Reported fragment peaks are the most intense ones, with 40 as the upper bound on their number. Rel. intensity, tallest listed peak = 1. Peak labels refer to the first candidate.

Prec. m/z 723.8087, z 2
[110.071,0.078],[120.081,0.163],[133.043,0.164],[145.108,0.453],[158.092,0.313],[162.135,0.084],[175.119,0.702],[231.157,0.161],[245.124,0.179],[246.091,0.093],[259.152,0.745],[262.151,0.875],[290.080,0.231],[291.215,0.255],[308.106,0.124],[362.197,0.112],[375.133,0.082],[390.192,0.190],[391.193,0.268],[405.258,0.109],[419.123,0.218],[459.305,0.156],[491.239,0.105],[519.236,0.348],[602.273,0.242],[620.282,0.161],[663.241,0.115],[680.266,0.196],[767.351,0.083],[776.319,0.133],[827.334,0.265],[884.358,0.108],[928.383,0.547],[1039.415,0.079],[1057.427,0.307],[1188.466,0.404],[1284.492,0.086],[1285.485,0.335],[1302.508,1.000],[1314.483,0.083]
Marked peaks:
mz,ion
175.119,y_1+ +R
262.151,y_2+ +S
391.193,y_3+ +E
680.266,y_5+ +C[Carbamidomethyl]E
827.334,y_6+ +F
928.383,y_7+ +T
1057.427,y_8+ +E
1188.466,y_9+ +M
259.152,b_1+ +[iTRAQ4plex]-N
390.192,b_2+ +M
519.236,b_3+ +E
620.282,b_4+ +T
767.351,b_5+ +F
158.092,y_1-NH3+
245.124,y_2-NH3+
663.241,y_5-NH3+
602.273,b_4-H2O+
231.157,a_1+
362.197,a_2+
491.239,a_3+
290.080,int C[Carbamidomethyl]E
308.106,int FC[Carbamidomethyl]
419.123,int C[Carbamidomethyl]EE
120.081,imm(F)
133.043,imm(C(cam))
145.108,whole tag
Interpretation: [iTRAQ4plex]-NMETFC[Carbamidomethyl]EESR
P(correct): 99%
Modifications: an iTRAQ 4-plex tag on the N-terminus and carbamidomethylation on C6 | Theoretical neutral mass: 1445.6037 Da | Precursor mass error: -0.6 ppm | Backbone bonds with an ion: 8 of 9 | From protein: Leucine--tRNA ligase, cytoplasmic (Lars1, Q8BMJ2) | Residues: 551-560 | Precursor neutral mass: 1445.603 Da

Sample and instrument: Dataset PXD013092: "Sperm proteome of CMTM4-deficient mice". The analysed material came from Mus musculus. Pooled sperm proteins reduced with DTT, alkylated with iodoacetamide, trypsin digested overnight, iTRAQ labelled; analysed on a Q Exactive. Conditions of this sample: material: sperm; itraq mix: Cmtm4 knockout and wild type. Proteolysis: trypsin. For these measurements the instrument was Q Exactive.